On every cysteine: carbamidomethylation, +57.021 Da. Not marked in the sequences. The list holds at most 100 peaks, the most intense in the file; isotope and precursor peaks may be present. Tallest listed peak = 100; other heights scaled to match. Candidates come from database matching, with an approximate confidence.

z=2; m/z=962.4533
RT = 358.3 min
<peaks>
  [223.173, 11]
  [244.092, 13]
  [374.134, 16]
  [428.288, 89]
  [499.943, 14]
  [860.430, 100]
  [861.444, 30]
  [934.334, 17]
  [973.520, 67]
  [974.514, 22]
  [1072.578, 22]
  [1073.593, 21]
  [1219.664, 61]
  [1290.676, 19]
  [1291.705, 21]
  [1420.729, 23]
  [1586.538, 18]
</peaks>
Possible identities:
1. NSGDMEAFVISSEEPIAK [probable]
PTMs: none
Elemental formula: C82H130N20O31S
Precursor mass error: -0.6 ppm
Intensity explained: 66%
Bond coverage: 7 of 17
From protein: Alanine--tRNA ligase (TRIADDRAFT_23916, B3RVT0)
Neutral mass: 1922.892 Da
Fragment matches: y4 at 428.29; y8 at 860.43; y9 at 973.52; y10 at 1072.58; y11 at 1219.66; y12 at 1290.68; b4 at 374.13

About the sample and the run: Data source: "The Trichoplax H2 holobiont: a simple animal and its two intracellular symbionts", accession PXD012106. Taxon: Trichoplax sp. H2. Conditions of this sample: material: whole animals. Digested with trypsin. MS instrument: Q Exactive | fragmentation: HCD.